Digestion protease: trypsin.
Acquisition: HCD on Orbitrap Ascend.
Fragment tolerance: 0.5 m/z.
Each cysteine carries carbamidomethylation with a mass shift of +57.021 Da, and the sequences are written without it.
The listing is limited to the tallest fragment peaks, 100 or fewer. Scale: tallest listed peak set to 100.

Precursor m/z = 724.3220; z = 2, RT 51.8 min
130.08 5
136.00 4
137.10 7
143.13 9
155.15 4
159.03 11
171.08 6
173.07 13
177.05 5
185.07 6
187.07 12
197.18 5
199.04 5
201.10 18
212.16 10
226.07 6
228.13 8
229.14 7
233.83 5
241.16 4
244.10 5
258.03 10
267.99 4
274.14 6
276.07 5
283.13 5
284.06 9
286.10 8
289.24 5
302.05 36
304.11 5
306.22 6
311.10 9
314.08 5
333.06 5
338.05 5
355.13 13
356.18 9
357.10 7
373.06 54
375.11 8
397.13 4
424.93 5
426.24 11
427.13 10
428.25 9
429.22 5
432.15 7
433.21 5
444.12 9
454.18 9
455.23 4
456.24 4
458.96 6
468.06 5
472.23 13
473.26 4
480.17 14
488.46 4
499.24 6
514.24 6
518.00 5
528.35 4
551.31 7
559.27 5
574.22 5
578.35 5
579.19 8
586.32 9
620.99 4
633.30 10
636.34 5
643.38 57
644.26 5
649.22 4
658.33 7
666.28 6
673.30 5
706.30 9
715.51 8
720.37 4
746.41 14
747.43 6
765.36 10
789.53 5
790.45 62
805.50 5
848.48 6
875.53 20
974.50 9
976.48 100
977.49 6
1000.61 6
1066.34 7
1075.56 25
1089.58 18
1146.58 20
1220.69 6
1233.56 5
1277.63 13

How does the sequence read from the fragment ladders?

A neutral mass of 1446.629 Da follows from the precursor at m/z 724.3220 with charge 2+.

y series, C-terminal residue first, counted from water plus a proton (19.018):
y? 212.16: +193.14 = unidentified residues
y? 311.10: +98.94 = V
y? 426.24: +115.14 = D
y? 586.32: +160.08 = C(+57.02)
y? 643.38: +57.06 = G
y? 790.45: +147.07 = F
y? 976.48: +186.03 = W
y? 1075.56: +99.08 = V
y? 1146.58: +71.02 = A
From the final y ion to the whole peptide (MH+): 301.06 = a gap that may be D + W (this step gives no order)

We read the b series from the N-terminus, starting from a proton (1.007):
b2 173.07: +172.06 = a gap that may be A + T, or D + G (this step gives no order)
b3 302.05: +128.98 = E
b4 373.06: +71.01 = A
b5 472.23: +99.17 = V
b6 658.33: +186.10 = W
b7 805.50: +147.17 = F

Combined: (172.06 Da)EAVWFGCDV(193.14 Da). These steps give only the mass of each gap.

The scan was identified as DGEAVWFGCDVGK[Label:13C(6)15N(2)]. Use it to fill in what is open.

The gap of 172.06 is DG, calculated 172.048.
The gap of 193.14 is GK[Label:13C(6)15N(2)], calculated 193.131.
Calculated mass 1446.633 Da; observed 1446.629 Da.

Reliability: 99%
Fragment annotation: {"y8": 976.48, "y7": 790.45, "y6": 643.38, "b4": 373.06, "b3": 302.05, "y9": 1075.56, "y10": 1146.58, "b2": 173.07, "b4-H2O": 355.13, "b5": 472.23, "Imm-W": 159.03, "y4": 426.24, "y2": 212.16, "b3-H2O": 284.06, "y3": 311.10, "y5": 586.32, "b5-H2O": 454.18, "p-H2O²⁺": 715.51, "b6": 658.33, "y1-H2O": 137.10, "a3": 274.14, "y8 M+1": 977.49, "y6 M+1": 644.26, "b7": 805.50, "b5 M+1": 473.26}